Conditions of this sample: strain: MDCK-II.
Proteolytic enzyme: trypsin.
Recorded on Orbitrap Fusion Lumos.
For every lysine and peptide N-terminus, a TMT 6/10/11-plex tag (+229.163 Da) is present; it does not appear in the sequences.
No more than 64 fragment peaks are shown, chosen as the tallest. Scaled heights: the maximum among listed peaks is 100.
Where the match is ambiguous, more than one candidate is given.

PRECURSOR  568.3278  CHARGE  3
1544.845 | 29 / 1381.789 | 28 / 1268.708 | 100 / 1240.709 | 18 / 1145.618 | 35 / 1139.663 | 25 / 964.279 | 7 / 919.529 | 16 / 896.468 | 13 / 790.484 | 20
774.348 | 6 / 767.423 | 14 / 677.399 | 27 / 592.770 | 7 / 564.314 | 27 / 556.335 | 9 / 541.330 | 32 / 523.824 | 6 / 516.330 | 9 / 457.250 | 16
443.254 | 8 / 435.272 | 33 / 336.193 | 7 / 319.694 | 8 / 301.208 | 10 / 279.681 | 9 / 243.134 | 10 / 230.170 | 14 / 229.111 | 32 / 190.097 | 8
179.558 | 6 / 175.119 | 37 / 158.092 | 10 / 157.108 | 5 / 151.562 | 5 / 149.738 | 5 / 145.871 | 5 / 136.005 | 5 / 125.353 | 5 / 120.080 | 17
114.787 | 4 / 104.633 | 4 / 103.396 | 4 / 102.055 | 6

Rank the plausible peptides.
ATRPEELLELFR
Match confidence: near certain, 99%

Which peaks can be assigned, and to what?
immonium E	102.055
immonium F	120.080
y1-H2O	157.108
y1-NH3	158.092
y1	175.119
tag ion	230.170
int. EL	243.134
b3 2+	279.681
b1	301.208
b4-NH3 2+	319.694
y3	435.272
b6 2+	457.250
b3-NH3	541.330
y4	564.314
y5	677.399
b5-NH3	767.423
y6	790.484
b6-NH3	896.468
y7	919.529
b8	1139.663
y9	1145.618
a9	1240.709
b9	1268.708
b10	1381.789

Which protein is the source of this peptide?
FAST kinase domain-containing protein 4 (TBRG4, A0A8C0TIP6), residues 80 to 91.

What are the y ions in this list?
y1, y3, y4, y5, y6, y7 and y9.

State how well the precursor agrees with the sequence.
Compared with the calculated m/z (568.3278), the error amounts to -0.1 ppm.

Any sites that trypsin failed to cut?
None present.